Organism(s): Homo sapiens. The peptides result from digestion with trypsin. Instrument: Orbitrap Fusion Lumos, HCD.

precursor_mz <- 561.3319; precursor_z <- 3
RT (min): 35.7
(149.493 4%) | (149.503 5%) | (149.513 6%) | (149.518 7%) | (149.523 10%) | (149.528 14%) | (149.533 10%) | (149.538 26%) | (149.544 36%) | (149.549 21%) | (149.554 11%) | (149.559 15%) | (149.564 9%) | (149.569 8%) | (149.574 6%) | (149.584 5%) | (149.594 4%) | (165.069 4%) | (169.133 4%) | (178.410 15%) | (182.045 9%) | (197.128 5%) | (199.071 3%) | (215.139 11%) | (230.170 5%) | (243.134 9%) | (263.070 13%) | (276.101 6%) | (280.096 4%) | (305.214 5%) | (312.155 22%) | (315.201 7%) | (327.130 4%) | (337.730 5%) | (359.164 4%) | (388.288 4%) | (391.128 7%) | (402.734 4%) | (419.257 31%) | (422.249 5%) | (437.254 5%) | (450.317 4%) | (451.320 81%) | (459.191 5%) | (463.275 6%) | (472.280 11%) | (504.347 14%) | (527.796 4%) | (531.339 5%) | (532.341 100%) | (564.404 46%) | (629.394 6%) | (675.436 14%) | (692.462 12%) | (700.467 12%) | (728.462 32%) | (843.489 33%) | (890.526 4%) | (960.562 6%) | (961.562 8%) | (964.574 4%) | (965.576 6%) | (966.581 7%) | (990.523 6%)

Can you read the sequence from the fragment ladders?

From precursor m/z 561.3319 and charge 3+, the neutral mass comes to 1680.974 Da.

y series, C-terminal residue first, counted from water plus a proton (19.018):
y1 451.320: +432.302 = K(+304.21)
y2 564.404: +113.084 = L/I
y3 692.462: +128.058 = Q
MH+ - last y ion: 989.52 = an unread stretch

b fragments, read from the N-terminus, starting with one proton (1.007):
b1 419.257: +418.250 = N with the terminal +304.21
b2 532.341: +113.084 = L/I
b3 629.394: +97.053 = P
b4 728.462: +99.068 = V
b5 843.489: +115.027 = D
b6 990.523: +147.034 = M(+15.99)
From the final b ion to the whole peptide (MH+ minus water): 673.45 = an unread stretch

Peptide: [TMTpro]-NLPVDM[Oxidation]QLK[TMTpro] | calculated mass: 1680.973 Da. These steps cannot tell L from I.

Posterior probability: 0.99
Fragment matches:
* 451.32 = y1 +K[TMTpro]
* 564.40 = y2 +L
* 692.46 = y3 +Q
* 419.26 = b1 +[TMTpro]-N
* 532.34 = b2 +L
* 629.39 = b3 +P
* 728.46 = b4 +V
* 843.49 = b5 +D
* 990.52 = b6 +M[Oxidation]
* 675.44 = y3-NH3
* 890.53 = y5-CH4SO
* 504.35 = a2
* 700.47 = a4
* 169.13 = int(PV-CO)
* 197.13 = int(PV)
* 263.07 = int(DM[Oxidation])
* 276.10 = int(M[Oxidation]Q)
* 312.16 = int(PVD)
* 391.13 = int(DM[Oxidation]Q)
* 459.19 = int(PVDM[Oxidation])
* 305.21 = whole tag